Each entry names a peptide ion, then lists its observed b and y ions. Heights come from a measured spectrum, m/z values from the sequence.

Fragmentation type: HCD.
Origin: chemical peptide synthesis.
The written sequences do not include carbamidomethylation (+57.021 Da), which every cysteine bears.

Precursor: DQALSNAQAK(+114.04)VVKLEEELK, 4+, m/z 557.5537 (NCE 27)
147.113 19 y1
244.093 89 b2
260.197 16 y2
315.130 33 b3
389.239 5 y3
428.214 9 b4
444.755 7 y7²⁺
467.277 11 y11³⁺
494.290 7 y8²⁺
515.246 8 b5
518.282 7 y4
533.642 10 y13³⁺
543.824 14 y9²⁺
571.656 4 y14³⁺
600.667 42 y15³⁺
638.362 36 y16³⁺
647.325 10 y5
662.041 55 y17³⁺
664.893 32 y10²⁺
700.411 77 y11²⁺
760.409 17 y6
764.441 44 y12²⁺
799.959 41 y13²⁺
856.981 39 y14²⁺
888.504 9 y7
900.497 100 y15²⁺
987.572 10 y8
1086.641 5 y9

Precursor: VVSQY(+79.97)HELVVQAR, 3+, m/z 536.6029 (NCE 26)
199.144 10 b2
374.215 2 y3
473.283 5 y4
572.352 3 y5
597.787 4 y9²⁺
661.816 2 y10²⁺
685.436 2 y6
705.332 100 y11²⁺
754.867 15 y12²⁺
814.478 1 y7
951.537 1 y8
1036.450 1 b8

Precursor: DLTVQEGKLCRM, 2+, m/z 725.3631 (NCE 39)
150.058 9 y1
229.118 100 b2
306.159 14 y2
330.166 71 b3
382.699 4 y6²⁺
429.234 5 b4
447.220 3 y7²⁺
466.190 29 y3
511.250 7 y8²⁺
560.784 8 y9²⁺
579.274 38 y4
611.308 7 y10²⁺
707.369 14 y5
764.391 100 y6
893.433 76 y7
1021.492 100 y8
1120.560 41 y9
1221.608 21 y10

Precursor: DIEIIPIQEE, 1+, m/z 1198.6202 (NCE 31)
148.060 12 y1
229.118 22 b2
277.103 2 y2
358.161 100 b3
405.162 23 y3
471.245 51 b4
518.246 2 y4
584.329 6 b5
615.298 85 y5
681.382 4 b6
728.383 12 y6
1051.567 1 b9

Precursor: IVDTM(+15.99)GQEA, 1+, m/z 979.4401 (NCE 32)
213.160 50 b2
219.098 21 y2
328.187 37 b3
347.156 21 y3
404.178 18 y4
429.234 100 b4
551.213 29 y5
576.270 54 b5
633.291 28 b6
761.350 39 b7
890.392 25 b8

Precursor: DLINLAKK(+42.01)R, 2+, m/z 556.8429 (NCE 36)
175.119 16 y1
229.118 62 b2
272.682 1 y4²⁺
329.224 6 y5²⁺
342.202 14 b3
345.224 12 y2
386.245 24 y6²⁺
442.787 23 y7²⁺
456.245 7 b4
473.319 23 y3
499.329 5 y8²⁺
544.357 69 y4
569.329 3 b5
657.441 39 y5
771.484 100 y6
884.568 25 y7